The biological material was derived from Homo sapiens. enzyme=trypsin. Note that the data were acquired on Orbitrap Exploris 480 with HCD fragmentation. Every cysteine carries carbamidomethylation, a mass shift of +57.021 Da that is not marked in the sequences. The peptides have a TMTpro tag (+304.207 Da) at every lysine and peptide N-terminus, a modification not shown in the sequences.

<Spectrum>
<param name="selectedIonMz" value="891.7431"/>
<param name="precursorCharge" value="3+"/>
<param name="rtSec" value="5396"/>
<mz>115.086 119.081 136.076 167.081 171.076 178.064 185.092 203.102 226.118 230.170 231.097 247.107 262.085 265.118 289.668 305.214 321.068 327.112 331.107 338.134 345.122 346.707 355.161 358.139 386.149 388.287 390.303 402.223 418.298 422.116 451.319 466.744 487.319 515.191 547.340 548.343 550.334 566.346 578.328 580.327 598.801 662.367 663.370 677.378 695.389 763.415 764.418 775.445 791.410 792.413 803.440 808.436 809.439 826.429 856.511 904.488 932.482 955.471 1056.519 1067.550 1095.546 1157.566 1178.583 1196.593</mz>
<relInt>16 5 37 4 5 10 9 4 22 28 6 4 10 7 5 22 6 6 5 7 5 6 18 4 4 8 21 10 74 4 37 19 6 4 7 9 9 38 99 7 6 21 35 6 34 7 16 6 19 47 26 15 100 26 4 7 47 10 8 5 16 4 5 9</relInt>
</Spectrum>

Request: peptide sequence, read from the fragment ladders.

For the precursor at m/z 891.7431 in charge state 3+, the neutral mass is 2672.207 Da.

y ions: C-terminus first, starting mass water plus a proton (19.018):
y1 451.319: +432.301 = K(+304.21)
y2 566.346: +115.027 = D
y3 695.389: +129.043 = E
y4 826.429: +131.040 = M
y5 955.471: +129.042 = E
y6 1056.519: +101.048 = T
y7 1157.566: +101.047 = T
Gap between the last y ion and the whole peptide (MH+): 1515.65 = a gap that this step does not resolve

b series, N-terminal end first, starting from the mass of a proton (1.007):
b1 418.298: +417.291 = L/I with the terminal +304.21
b2 578.328: +160.030 = C(+57.02)
b4 803.440: +225.112 = maybe P + Q; order not shown
b5 932.482: +129.042 = E
b6 1095.546: +163.064 = Y
b7 1196.593: +101.047 = T

b 1196.593 plus y 1157.566 differs from the neutral mass plus two protons by 320.06 = maybe C(+57.02) + C(+57.02)

Sequence with mass gaps: LC<225.112>EYT<320.06>TTEMEDK. Read L as L or I.

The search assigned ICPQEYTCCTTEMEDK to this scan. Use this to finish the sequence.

The gap of 225.112 is PQ, calculated 225.111.
The gap of 320.06 is C[Carbamidomethyl]C[Carbamidomethyl], calculated 320.061.
Its calculated mass is 2672.209 Da, and the precursor gives 2672.207.

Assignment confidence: very high
Peak identities: 136.076: immonium Y, 185.092: TT-H2O internal, 203.102: TT internal, 226.118: PQ internal, 231.097: TE internal, 247.107: YT-H2O internal, 262.085: TC internal, 265.118: YT internal, 305.214: intact tag, 321.068: CC internal, 355.161: PQE internal, 386.149: CPQ internal, 390.303: a(1), 418.298: b(1), 422.116: TCC internal, 451.319: y(1), 515.191: CPQE internal, 550.334: a(2), 566.346: y(2), 578.328: b(2), 677.378: y(3)-H2O, 695.389: y(3), 775.445: a(4), 803.440: b(4), 826.429: y(4), 904.488: a(5), 932.482: b(5), 955.471: y(5), 1056.519: y(6), 1067.550: a(6), 1095.546: b(6), 1157.566: y(7), 1178.583: b(7)-H2O, 1196.593: b(7)